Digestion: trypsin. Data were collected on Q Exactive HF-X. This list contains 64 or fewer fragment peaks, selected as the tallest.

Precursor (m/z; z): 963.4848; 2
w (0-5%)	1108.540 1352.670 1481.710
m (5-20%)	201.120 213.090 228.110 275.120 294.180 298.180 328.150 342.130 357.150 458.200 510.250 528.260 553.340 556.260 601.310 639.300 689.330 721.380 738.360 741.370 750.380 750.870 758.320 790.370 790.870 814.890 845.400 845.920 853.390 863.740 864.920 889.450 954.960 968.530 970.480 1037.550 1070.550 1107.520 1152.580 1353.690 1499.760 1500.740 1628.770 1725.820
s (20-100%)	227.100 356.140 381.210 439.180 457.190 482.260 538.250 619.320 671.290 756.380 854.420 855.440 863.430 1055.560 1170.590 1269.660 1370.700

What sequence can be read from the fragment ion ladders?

Given a precursor m/z of 963.4848 and a charge of 2+, the neutral mass equals 1924.955 Da.

y-ion series, C-terminus onward, starting at 19.018 (water plus a proton):
y2 294.180: +275.162 = maybe F + K; order not shown
y3 381.210: +87.030 = S
y4 482.260: +101.050 = T
y5 619.320: +137.060 = H
y7 855.440: +236.120 = maybe H + V; order not shown
y8 968.530: +113.090 = L/I
y9 1055.560: +87.030 = S
y11 1269.660: +214.100 = maybe D + V; order not shown
y12 1370.700: +101.040 = T
y13 1499.760: +129.060 = E
Delta (MH+ - last y): 426.20 = an unassigned stretch

b series (read from the N-terminus; start 1.007, a proton):
b2 201.120: +200.113 = maybe L/I + S, or T + V; order not shown
b3 298.180: +97.060 = P
b5 556.260: +258.080 = tentatively E + E
b7 756.380: +200.120 = maybe L/I + S, or T + V; order not shown
b? 1170.590: +414.210 = an unassigned stretch

Between the cleavages of b 298.180 and y 1499.760, by the precursor mass: 129.03 = E
Between the cleavages of b 756.380 and y 1269.660, by the precursor mass: 99.07 = V
Between the cleavages of b 756.380 and y 1055.560, by the precursor mass: 115.03 = D
Between the cleavages of b 1170.590 and y 855.440, by the precursor mass: 99.06 = V
Between the cleavages of b 1170.590 and y 619.320, by the precursor mass: 137.06 = H

These steps get as far as (200.113 Da)PEETVDSLVHHTS(275.162 Da), leaving the gaps open. Leu and Ile weigh the same, so both are written L.

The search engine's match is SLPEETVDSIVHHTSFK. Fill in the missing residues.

200.113 Da is SL, whose residues add up to 200.116.
275.162 Da is FK, whose residues add up to 275.163.
Calculated mass 1924.953 Da; observed 1924.955 Da.

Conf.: almost certain, 99%
Peaks accounted for:
201.120 b2
227.100 PE internal
294.180 y2
298.180 b3
381.210 y3
457.190 PEET internal
482.260 y4
538.250 b5-H2O
556.260 b5
601.310 y5-H2O
619.320 y5
639.300 b6-H2O
671.290 PEETVD internal
738.360 b7-H2O
741.370 y13-H2O++
750.380 y13++
756.380 b7
814.890 y14++
853.390 b8-H2O
854.420 y15-H2O++
855.440 y7
863.430 y15++
954.960 parent-NH3++
968.530 y8
1037.550 y9-H2O
1055.560 y9
1152.580 b11-H2O
1170.590 b11
1269.660 y11
1352.670 y12-H2O
1353.690 y12-NH3
1370.700 y12
1481.710 y13-H2O
1499.760 y13
1628.770 y14
1725.820 y15